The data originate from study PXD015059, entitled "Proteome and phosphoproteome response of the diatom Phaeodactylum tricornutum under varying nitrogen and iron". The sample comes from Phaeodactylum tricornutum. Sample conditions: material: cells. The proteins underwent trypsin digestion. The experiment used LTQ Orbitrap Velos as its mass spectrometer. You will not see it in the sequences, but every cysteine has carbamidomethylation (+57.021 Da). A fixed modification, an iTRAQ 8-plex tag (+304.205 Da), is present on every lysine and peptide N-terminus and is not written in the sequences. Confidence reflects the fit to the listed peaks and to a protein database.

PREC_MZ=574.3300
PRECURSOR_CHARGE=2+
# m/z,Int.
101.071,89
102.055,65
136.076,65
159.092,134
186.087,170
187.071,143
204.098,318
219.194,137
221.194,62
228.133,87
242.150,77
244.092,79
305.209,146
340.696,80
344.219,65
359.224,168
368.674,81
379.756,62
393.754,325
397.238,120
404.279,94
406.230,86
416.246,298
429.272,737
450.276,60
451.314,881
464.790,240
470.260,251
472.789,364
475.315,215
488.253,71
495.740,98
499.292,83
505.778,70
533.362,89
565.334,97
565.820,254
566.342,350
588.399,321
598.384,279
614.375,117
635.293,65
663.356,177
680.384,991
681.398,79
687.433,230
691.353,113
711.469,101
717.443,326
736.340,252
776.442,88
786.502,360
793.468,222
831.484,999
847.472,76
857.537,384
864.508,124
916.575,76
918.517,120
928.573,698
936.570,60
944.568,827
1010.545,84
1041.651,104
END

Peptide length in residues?
The peptide has 8 residues.

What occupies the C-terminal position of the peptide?
Residue: glycine (G).

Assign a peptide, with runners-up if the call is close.
1. GILENLQG (prob. 98%)

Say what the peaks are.
101.071 [imm. Q], 102.055 [imm. E], 186.087 [y2-18], 187.071 [y2-17], 204.098 [y2], 305.209 [whole tag], 470.260 [internal-ILEN], 475.315 [b2], 565.820 [precursor-17^2+], 588.399 [b3], 717.443 [b4], 831.484 [b5], 916.575 [a6], 944.568 [b6]

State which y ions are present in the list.
y2.

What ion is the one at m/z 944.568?
You are looking at b6 at m/z 944.568, which corresponds to the first 6 residues (GILENL), charge 1+.